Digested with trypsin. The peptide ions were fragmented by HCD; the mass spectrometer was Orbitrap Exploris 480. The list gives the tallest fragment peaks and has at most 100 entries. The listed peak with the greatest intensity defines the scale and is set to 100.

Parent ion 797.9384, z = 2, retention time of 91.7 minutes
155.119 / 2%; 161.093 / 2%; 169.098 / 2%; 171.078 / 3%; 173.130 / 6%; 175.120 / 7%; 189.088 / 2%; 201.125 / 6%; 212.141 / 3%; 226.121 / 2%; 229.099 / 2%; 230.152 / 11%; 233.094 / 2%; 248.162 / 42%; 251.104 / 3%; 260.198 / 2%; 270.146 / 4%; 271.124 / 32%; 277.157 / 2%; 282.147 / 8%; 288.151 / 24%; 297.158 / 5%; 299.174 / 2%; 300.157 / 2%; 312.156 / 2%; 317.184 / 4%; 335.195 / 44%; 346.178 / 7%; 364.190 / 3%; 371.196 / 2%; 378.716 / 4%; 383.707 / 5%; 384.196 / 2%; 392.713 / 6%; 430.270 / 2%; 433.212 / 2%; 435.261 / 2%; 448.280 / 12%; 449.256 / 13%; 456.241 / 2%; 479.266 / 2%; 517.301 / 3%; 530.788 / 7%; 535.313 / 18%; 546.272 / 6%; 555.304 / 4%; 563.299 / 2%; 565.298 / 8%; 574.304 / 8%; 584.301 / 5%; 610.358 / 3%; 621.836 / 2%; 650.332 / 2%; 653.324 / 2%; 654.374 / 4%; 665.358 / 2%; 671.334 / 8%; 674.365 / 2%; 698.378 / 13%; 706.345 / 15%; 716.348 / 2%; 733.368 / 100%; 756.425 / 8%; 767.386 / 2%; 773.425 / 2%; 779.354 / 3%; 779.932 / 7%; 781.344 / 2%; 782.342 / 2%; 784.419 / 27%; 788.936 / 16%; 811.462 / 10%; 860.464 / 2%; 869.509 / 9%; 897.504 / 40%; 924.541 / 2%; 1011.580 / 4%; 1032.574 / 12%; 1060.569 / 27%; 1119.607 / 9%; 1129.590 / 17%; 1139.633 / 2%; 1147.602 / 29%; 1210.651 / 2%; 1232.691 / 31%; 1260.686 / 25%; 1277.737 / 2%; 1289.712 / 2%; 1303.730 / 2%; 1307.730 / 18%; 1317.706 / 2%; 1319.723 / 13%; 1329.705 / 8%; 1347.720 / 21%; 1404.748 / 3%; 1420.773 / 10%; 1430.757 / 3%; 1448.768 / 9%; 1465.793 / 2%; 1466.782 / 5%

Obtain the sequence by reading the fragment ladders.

Converting the precursor at m/z 797.9384 (2+) to neutral mass gives 1593.862 Da.

y series | from C-terminus | start H2O + H+ (19.018):
y2 248.162: +229.144 = perhaps K + T (order unknown)
y3 335.195: +87.033 = S
y4 448.280: +113.085 = L/I
y5 535.313: +87.033 = S
y6 698.378: +163.065 = Y
y7 811.462: +113.084 = L/I
y8 924.541: +113.079 = L/I
y9 1011.580: +87.039 = S
y10 1139.633: +128.053 = Q
y12 1307.730: +168.097 = perhaps A + P (order unknown)
Step from the final y ion to the whole peptide (MH+): 287.14 = perhaps M + R, or T + W (order unknown)

b ladder, read from the N-terminal end, beginning with a proton (1.007):
b2 288.151: +287.144 = perhaps M + R, or T + W (order unknown)
b4 456.241: +168.090 = perhaps A + P (order unknown)
b5 584.301: +128.060 = Q
b6 671.334: +87.033 = S
b7 784.419: +113.085 = L/I
b8 897.504: +113.085 = L/I
b9 1060.569: +163.065 = Y
b10 1147.602: +87.033 = S
b11 1260.686: +113.084 = L/I
b12 1347.720: +87.034 = S
b13 1448.768: +101.048 = T
What is left from the last b ion to MH+ less water: 128.09 = K

Sequence with mass gaps: [287.144 Da][168.090 Da]QSLLYSLSTK. Each L may be isoleucine.

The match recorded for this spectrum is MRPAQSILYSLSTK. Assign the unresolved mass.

287.144 Da is MR, whose residues add up to 287.142.
168.090 Da is PA, whose residues add up to 168.090.
Total: 1593.855 Da calculated, 1593.862 Da from the precursor.

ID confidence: secure, 99%
Assignments: 335.195 is y3, 248.162 is y2, 897.504 is b8, 271.124 is b2-NH3, 1232.691 is a11, 1147.602 is b10, 784.419 is b7, 1060.569 is b9, 1260.686 is b11, 288.151 is b2, 1347.720 is b12, 535.313 is y5, 1307.730 is y12, 1129.590 is b10-H2O, 788.936 is precursor-H2O^2+, 698.378 is y6, 449.256 is b8^2+, 1319.723 is a12, 448.280 is y4, 1032.574 is a9, 230.152 is y2-H2O, 1420.773 is a13, 811.462 is y7, 869.509 is a8, 1448.768 is b13, 1119.607 is a10, 565.298 is b10-H2O^2+, 1329.705 is b12-H2O, 756.425 is a7, 671.334 is b6, 574.304 is b10^2+, 530.788 is b9^2+, 346.178 is LYS-H2O internal, 392.713 is b7^2+, 201.125 is SI internal, 173.130 is SI-CO internal, 383.707 is b7-H2O^2+, 584.301 is b5, 297.158 is PAQ internal, 1011.580 is y9, 317.184 is y3-H2O, 654.374 is y12^2+, 171.078 is ST-H2O internal, 251.104 is YS internal, 1430.757 is b13-H2O, 517.301 is y5-H2O, 364.190 is LYS internal, 610.358 is PAQSIL internal, 384.196 is b7-NH3^2+, 653.324 is b6-H2O, 924.541 is y8, 1289.712 is y12-H2O, 277.157 is LY internal, 233.094 is YS-H2O internal, 169.098 is PA internal, 456.241 is b4, 161.093 is ST-CO internal, 189.088 is ST internal, 665.358 is b12-H2O^2+, 1139.633 is y10, 674.365 is b12^2+, 621.836 is b11-H2O^2+, 767.386 is b7-NH3, 430.270 is y4-H2O